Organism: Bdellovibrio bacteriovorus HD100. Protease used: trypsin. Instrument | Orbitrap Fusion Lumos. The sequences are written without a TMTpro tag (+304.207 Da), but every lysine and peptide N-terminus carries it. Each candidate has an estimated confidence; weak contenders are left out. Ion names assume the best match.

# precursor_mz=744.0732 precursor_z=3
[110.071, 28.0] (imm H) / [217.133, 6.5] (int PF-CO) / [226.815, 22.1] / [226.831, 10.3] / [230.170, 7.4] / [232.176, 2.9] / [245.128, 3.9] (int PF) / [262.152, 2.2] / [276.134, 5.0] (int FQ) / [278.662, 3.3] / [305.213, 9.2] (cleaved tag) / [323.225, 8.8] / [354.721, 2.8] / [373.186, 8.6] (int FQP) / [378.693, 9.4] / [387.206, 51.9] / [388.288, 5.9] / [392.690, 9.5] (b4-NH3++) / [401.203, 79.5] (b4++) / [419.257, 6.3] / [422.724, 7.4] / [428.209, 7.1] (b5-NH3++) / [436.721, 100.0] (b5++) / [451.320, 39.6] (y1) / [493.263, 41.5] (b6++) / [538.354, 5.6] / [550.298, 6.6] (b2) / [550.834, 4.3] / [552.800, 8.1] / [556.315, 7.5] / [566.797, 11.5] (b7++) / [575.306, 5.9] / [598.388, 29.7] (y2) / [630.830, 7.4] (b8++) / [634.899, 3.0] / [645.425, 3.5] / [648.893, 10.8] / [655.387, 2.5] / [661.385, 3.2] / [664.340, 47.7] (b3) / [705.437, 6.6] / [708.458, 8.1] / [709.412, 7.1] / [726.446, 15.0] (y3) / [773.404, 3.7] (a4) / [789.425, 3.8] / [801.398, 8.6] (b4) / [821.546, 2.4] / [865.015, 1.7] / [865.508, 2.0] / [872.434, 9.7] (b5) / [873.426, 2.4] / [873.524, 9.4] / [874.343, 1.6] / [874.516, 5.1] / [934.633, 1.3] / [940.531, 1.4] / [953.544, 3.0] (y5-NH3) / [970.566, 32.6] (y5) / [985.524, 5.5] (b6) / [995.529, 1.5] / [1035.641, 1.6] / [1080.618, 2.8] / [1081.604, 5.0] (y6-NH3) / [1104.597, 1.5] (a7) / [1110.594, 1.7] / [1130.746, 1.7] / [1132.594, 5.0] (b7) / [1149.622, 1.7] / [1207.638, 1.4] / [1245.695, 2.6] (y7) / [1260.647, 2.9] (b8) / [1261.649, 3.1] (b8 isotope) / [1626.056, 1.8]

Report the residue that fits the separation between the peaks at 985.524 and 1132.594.
Between the peaks lies a gap of 147.070, matching phenylalanine (F), for which the residue mass is 147.068.

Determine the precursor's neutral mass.
By the relation M = (m/z − 1.00728) × 3, M is 2229.198 Da.

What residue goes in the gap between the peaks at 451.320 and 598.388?
Gap 147.068: phenylalanine (F), residue mass 147.068.

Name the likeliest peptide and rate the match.
MNNHALFQPFQFK
P(correct): 99%
Alternative assignments: -

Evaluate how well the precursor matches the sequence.
Taking 744.0744 as the calculated m/z, the error equals -1.6 ppm.